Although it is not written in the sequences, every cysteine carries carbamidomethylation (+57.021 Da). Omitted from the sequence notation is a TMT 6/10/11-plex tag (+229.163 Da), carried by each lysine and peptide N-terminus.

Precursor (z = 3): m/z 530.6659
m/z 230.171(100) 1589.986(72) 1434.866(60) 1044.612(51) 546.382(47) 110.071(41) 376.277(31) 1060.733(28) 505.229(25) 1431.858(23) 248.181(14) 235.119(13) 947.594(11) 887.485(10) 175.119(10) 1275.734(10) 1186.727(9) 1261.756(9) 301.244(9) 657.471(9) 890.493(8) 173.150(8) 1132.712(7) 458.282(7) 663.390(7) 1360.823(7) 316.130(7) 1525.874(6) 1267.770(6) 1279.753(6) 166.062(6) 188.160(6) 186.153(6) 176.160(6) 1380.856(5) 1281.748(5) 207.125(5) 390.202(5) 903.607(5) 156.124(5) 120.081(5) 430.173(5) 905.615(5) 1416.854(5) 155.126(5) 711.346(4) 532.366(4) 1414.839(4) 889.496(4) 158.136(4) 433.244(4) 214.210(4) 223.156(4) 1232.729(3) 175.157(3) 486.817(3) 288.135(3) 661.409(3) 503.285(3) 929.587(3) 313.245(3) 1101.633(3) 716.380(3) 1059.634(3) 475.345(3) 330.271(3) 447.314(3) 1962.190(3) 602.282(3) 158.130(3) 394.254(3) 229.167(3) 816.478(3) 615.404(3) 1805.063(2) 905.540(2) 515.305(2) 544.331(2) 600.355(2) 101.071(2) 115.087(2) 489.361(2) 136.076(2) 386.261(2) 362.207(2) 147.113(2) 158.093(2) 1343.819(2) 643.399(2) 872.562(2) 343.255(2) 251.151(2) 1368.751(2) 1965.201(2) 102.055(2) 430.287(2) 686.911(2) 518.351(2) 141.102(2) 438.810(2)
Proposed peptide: VEGKGN[Deamidated]GIK, very high, 99%
Elemental formula: C62[13C]12H127N14[15N]3O20 | Calculated monoisotopic mass: 1588.9757 Da | Mass error: +0.1 ppm | Bond coverage: 8 of 8 | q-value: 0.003 | Protein match: Eukaryotic translation initiation factor 5 (EIF5, P55010) | Position in protein: 25-33 | Observed mass: 1588.976 Da | Residues whose order the peaks leave open: none
Peak identities: 230.171 -> whole tag; 1589.986 -> parent; 1044.612 -> b6; 546.382 -> y3; 376.277 -> y1; 1261.756 -> y8; 301.244 -> a1; 1132.712 -> y7; 458.282 -> b2; 661.409 -> y4; 929.587 -> b5; 1101.633 -> b7; 515.305 -> b3; 544.331 -> internal EGK; 489.361 -> y2; 643.399 -> y4-H2O; 872.562 -> b4; 102.055 -> E immonium; 430.287 -> a2

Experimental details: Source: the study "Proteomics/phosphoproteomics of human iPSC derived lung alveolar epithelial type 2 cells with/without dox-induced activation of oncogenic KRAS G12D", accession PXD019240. Derived from Homo sapiens. Sample conditions: strain: iPSC line with NKX2-1 GFP and SFTPC tdTomato reporters; material: iPSC-derived alveolar epithelial type 2 cells; genotype: doxycycline-inducible KRAS G12D in AAVS1; extract: whole proteome; tmt mix: doxycycline vs vehicle. The peptides result from digestion with trypsin. The peptides were measured on Q Exactive HF-X. The software merged each recognised isotope cluster into one peak at charge 1.